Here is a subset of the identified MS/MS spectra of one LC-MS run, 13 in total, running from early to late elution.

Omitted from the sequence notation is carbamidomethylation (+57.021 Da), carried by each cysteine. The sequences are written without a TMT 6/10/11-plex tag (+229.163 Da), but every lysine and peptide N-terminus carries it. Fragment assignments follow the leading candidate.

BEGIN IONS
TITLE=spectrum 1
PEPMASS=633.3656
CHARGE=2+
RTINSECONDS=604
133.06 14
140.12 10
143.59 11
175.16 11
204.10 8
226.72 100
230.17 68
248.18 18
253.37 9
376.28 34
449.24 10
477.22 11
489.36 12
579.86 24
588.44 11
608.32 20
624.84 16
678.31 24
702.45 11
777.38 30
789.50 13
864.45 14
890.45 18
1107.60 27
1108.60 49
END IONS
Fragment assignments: whole tag = 230.17 | y1 = 376.28 | b5 = 777.38 | b4 = 678.31 | b6 = 890.45 | prec-NH3^2 = 624.84 | y5 = 789.50 | y2 = 489.36 | y3 = 588.44 | b2 = 477.22 | a2 = 449.24
Ranking:
#1 SCSNVIK (confident, 99%)

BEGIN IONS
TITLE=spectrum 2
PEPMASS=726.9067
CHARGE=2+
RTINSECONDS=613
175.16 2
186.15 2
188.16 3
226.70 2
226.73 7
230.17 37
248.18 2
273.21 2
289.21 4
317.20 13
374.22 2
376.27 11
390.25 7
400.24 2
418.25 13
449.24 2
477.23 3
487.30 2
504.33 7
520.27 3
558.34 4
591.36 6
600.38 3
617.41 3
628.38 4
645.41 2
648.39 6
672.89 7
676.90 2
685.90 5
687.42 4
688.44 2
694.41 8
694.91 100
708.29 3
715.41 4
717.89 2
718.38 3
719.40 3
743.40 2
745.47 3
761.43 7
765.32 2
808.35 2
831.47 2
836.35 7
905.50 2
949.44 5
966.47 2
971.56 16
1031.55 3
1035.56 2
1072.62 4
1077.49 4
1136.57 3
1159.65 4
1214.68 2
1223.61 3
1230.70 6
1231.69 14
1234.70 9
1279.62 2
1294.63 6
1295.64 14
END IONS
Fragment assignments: prec-CH4SO^2 = 694.91 | whole tag = 230.17 | y7-CH4SO = 971.56 | b2 = 418.25 | b1 = 317.20 | y1 = 376.27 | y2 = 504.33 | a2 = 390.25 | y5-CH4SO = 761.43 | y3 = 591.36 | b4 = 628.38 | b5 = 715.41 | a1 = 289.21 | a5 = 687.42 | y8-CH4SO = 1072.62 | a4 = 600.38 | y7 = 1035.56 | a3 = 487.30 | b2-H2O = 400.24
Ranking:
#1 STPLSM(ox)SQK (confident, 99%)

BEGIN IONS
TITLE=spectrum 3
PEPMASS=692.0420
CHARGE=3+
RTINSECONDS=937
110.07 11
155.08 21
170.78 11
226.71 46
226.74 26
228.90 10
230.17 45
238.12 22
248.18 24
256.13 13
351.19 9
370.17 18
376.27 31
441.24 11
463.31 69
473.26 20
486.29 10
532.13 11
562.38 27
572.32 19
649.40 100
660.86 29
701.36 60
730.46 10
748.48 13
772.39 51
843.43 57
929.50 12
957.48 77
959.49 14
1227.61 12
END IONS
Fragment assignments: y4 = 649.40 | b7 = 957.48 | y2 = 463.31 | b4 = 701.36 | b6 = 843.43 | b5 = 772.39 | whole tag = 230.17 | y1 = 376.27 | y3 = 562.38 | internal PGT-H2O = 238.12 | internal PG = 155.08 | b2 = 473.26 | b3 = 572.32 | internal NPGT = 370.17 | y5 = 748.48 | internal PGT = 256.13 | a7 = 929.50 | y5-H2O = 730.46
Ranking:
#1 DQVEAANPGTNVSVSK (confident, 99%)

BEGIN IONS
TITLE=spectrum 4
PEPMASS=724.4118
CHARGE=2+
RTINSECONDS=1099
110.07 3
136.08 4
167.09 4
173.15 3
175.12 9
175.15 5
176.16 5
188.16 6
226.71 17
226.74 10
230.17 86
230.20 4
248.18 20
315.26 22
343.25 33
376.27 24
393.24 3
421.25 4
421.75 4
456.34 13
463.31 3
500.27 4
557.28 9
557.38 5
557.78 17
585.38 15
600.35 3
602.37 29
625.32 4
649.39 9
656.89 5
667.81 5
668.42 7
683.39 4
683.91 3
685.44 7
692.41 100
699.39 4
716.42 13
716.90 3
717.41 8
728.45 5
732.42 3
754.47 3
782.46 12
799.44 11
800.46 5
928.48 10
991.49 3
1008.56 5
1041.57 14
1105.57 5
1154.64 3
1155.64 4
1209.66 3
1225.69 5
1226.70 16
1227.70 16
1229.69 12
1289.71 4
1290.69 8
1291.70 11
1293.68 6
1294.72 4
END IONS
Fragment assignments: prec-CH4SO^2 = 692.41 | whole tag = 230.17 | b1 = 343.25 | y3 = 602.37 | y1 = 376.27 | a1 = 315.26 | b3 = 585.38 | y7-CH4SO = 1041.57 | b2 = 456.34 | y4 = 716.42 | b5-CH4SO = 782.46 | y5-CH4SO = 799.44 | y4 13C = 717.41 | b4-CH4SO = 668.42 | b7-CH4SO = 1008.56 | y5-CH4SO 13C = 800.46 | a3 = 557.38 | y7 = 1105.57 | y4-NH3 = 699.39 | b4 = 732.42
Ranking:
#1 ILEM(ox)NPEK (confident, 99%)

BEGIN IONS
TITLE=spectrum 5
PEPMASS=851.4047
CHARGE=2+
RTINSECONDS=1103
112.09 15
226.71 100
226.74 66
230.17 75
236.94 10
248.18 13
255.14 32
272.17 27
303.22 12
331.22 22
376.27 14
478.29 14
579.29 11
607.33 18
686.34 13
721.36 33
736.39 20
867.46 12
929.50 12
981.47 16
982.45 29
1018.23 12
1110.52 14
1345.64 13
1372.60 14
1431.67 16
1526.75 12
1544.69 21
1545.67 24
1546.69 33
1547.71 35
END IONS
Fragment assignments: whole tag = 230.17 | y6 = 721.36 | y2-NH3 = 255.14 | y2 = 272.17 | b1 = 331.22 | b3 = 607.33 | b6 = 981.47 | Imm-R-NH3 = 112.09 | b2 = 478.29 | a1 = 303.22
Ranking:
#1 TFEQMDQYGTPR (fairly confident, 90%)

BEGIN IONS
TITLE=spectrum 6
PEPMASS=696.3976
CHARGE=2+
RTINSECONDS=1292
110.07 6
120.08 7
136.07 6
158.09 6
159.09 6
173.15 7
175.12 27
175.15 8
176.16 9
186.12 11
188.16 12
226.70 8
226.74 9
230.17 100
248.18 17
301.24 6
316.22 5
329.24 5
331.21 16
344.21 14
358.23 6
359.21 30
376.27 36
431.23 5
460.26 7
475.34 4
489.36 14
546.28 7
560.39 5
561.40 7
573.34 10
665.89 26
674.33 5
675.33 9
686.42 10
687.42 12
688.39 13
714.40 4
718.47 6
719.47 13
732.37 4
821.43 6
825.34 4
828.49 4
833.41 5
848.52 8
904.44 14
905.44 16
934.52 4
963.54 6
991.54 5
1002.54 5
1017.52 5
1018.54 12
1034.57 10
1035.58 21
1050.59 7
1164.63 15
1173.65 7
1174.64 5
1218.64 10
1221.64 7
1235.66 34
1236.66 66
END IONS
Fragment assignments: whole tag = 230.17 | y1 = 376.27 | b1 = 359.21 | y2 = 489.36 | Imm-W = 159.09 | y5 = 718.47 | b3 = 674.33 | y3 = 560.39
Ranking:
#1 EWEGTALK (fairly confident, 90%)

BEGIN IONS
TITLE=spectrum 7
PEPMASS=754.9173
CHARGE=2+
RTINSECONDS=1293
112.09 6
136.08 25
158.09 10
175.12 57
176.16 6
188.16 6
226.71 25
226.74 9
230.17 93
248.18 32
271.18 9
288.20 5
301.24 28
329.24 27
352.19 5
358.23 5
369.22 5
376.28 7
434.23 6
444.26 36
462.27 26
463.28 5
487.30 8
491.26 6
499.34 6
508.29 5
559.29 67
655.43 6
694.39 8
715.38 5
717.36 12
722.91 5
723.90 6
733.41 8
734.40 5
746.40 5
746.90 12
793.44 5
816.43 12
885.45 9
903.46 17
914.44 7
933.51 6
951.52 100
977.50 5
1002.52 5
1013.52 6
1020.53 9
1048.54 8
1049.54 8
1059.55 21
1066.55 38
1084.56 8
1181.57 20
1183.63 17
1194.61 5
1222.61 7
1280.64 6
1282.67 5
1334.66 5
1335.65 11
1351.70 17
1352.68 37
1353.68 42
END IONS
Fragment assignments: y9 = 951.52 | whole tag = 230.17 | y1 = 175.12 | b2 = 444.26 | a1 = 301.24 | b1 = 329.24 | Imm-Y = 136.08 | y1-NH3 = 158.09 | y2-NH3 = 271.18 | b7-NH3 = 885.45 | y6 = 694.39 | y10-NH3 13C = 1049.54 | y10-NH3 = 1048.54 | y4-NH3 = 491.26 | Imm-R-NH3 = 112.09 | y9-H2O = 933.51 | prec-NH3^2 = 746.40 | y2 = 288.20 | y4 = 508.29
Ranking:
#1 VDNGTVSVGYIR (confident, 99%)

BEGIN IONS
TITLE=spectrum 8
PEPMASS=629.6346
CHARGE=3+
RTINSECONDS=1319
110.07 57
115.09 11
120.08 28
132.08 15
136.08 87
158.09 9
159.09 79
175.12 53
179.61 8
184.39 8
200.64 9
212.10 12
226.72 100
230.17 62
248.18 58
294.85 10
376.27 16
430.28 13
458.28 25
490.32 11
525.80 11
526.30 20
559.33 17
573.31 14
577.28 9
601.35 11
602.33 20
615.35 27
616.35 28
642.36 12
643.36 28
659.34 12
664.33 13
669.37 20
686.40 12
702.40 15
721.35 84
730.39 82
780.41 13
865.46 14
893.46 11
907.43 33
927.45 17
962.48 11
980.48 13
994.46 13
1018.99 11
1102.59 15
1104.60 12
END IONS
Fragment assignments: Imm-Y = 136.08 | y7 = 721.35 | b5 = 730.39 | Imm-W = 159.09 | whole tag = 230.17 | y1 = 175.12 | y8 = 907.43 | b4 = 616.35 | b2 = 458.28 | b3 = 559.33 | a5 = 702.40 | a6 = 865.46 | a2 = 430.28 | y6 = 664.33 | y9 = 994.46 | b7 = 980.48 | b7-H2O = 962.48 | b6 = 893.46 | y1-NH3 = 158.09
Ranking:
#1 LDTGNYSWGSEATTR (fairly confident, 90%)

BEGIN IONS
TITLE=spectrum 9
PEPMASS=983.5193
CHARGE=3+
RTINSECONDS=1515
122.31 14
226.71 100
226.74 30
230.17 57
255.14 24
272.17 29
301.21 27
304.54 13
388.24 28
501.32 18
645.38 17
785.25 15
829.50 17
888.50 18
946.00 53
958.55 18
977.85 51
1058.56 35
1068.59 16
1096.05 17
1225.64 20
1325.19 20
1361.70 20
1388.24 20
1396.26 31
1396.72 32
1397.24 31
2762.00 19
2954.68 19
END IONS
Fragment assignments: whole tag = 230.17 | b14^2 = 946.00 | prec-NH3^3 = 977.85 | y10 = 1058.56 | y2 = 272.17 | b2 = 388.24 | b1 = 301.21 | y2-NH3 = 255.14 | b3 = 501.32 | b8 = 958.55 | b13^2 = 888.50 | y18^2 = 1096.05 | b7 = 829.50 | b5 = 645.38
Ranking:
#1 ASIGSLAETTKEEDTAAQNTSLPR (fairly confident, 90%)

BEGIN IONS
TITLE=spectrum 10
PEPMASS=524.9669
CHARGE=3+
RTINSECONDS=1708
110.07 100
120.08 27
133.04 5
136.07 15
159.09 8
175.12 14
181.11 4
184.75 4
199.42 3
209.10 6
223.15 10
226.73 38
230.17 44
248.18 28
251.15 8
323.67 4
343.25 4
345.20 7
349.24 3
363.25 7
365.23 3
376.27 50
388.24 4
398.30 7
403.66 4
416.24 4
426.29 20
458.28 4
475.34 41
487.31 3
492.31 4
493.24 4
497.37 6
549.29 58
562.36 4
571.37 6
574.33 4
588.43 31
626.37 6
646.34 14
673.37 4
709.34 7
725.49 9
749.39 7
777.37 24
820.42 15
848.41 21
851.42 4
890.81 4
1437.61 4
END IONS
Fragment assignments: Imm-H = 110.07 | b3 = 549.29 | y1 = 376.27 | whole tag = 230.17 | y2 = 475.34 | y3 = 588.43 | Imm-F = 120.08 | b5 = 777.37 | b6 = 848.41 | a6 = 820.42 | b4 = 646.34 | internal HL-CO = 223.15 | y4 = 725.49 | internal HL = 251.15 | a5 = 749.39 | y4^2 = 363.25 | internal AH = 209.10 | b7^2 = 493.24 | internal AH-CO = 181.11 | a1 = 349.24
Ranking:
#1 FGDPMAHLVK (confident, 99%)

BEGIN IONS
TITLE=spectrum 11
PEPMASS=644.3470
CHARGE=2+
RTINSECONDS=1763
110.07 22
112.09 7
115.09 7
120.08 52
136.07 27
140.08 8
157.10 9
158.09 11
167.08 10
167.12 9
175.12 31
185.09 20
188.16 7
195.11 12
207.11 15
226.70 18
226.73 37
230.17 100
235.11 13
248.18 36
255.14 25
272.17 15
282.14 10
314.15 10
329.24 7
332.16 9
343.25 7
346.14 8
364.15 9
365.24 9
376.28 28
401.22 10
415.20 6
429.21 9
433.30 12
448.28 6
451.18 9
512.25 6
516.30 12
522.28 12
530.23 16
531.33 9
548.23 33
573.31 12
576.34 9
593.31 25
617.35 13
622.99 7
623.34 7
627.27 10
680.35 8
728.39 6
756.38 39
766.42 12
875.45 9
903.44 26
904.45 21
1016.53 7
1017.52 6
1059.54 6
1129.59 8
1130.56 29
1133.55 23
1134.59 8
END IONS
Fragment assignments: whole tag = 230.17 | Imm-F = 120.08 | b4 = 756.38 | y1 = 175.12 | Imm-Y = 136.07 | b5 = 903.44 | y2-NH3 = 255.14 | b3 = 593.31 | b5 13C = 904.45 | y2 = 272.17 | b2 = 522.28 | y6 = 766.42 | y1-NH3 = 158.09 | a5 = 875.45 | internal EAY = 364.15 | a1 = 365.24 | internal EAY-H2O = 346.14 | Imm-R-NH3 = 112.09 | b6 = 1016.53 | b6 13C = 1017.52
Ranking:
#1 YEAYFLPR (confident, 99%)

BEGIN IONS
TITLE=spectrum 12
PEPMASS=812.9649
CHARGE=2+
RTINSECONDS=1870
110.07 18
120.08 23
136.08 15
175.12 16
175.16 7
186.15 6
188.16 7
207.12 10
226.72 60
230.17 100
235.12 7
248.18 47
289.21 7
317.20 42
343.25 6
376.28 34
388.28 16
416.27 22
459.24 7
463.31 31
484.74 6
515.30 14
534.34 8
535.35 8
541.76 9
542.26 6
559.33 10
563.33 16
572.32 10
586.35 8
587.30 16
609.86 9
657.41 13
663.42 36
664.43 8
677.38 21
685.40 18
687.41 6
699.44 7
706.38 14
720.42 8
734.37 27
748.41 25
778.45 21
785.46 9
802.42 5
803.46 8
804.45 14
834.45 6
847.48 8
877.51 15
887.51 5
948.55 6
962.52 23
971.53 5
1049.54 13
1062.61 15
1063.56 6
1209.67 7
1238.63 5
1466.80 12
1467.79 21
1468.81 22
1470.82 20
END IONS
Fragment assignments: whole tag = 230.17 | b1 = 317.20 | y4 = 663.42 | y1 = 376.28 | y2 = 463.31 | b5 = 748.41 | b7 = 962.52 | Imm-F = 120.08 | b2 = 416.27 | b4 = 677.38 | y5 = 778.45 | a2 = 388.28 | b3 = 563.33 | y6 = 877.51 | y8 = 1062.61 | prec-NH3^2 = 804.45 | b8 = 1049.54 | a5 = 720.42 | b6 = 847.48 | y4 13C = 664.43 | a3 = 535.35 | y9 = 1209.67 | a1 = 289.21 | y7 = 948.55
Ranking:
#1 SVFNAVDSISK (confident, 99%)

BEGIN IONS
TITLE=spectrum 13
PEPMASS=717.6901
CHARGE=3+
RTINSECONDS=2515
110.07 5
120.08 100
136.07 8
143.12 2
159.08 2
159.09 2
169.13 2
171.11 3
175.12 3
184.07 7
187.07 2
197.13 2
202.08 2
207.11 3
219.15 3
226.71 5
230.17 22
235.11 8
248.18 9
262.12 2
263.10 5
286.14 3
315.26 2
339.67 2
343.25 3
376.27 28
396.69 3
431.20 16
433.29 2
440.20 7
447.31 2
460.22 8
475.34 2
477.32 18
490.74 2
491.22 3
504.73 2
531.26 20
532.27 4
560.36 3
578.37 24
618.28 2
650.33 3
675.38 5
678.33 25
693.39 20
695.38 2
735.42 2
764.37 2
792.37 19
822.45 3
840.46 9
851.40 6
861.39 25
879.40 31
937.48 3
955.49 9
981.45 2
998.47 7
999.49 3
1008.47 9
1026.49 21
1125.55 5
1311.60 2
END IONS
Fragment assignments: Imm-F = 120.08 | b6 = 879.40 | y1 = 376.27 | b6-H2O = 861.39 | b4 = 678.33 | y3 = 578.37 | whole tag = 230.17 | b3 = 531.26 | y4 = 693.39 | b5 = 792.37 | y2 = 477.32 | y5 = 840.46 | y6 = 955.49 | b2 = 460.22 | internal SF = 235.11 | internal NS-H2O = 184.07 | a6 = 851.40 | internal DF = 263.10 | y4-H2O = 675.38 | b3 13C = 532.27 | a4 = 650.33 | internal VAD = 286.14 | internal SF-CO = 207.11 | y3-H2O = 560.36 | internal VA = 171.11 | y5-H2O = 822.45 | y6-H2O = 937.48 | b10 = 1311.60 | a5 = 764.37 | internal DA = 187.07 | internal VA-CO = 143.12 | internal DA-CO = 159.08 | internal FN = 262.12 | internal NS = 202.08
Ranking:
#1 DDAFNSFVADFDTTK (confident, 99%)

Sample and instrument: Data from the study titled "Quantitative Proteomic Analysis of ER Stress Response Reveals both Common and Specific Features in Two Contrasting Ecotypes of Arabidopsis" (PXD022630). Sample organism: Arabidopsis thaliana. Sample conditions: material: whole seedlings. The sample was digested using trypsin. The instrument was Q Exactive, and the fragmentation method was HCD.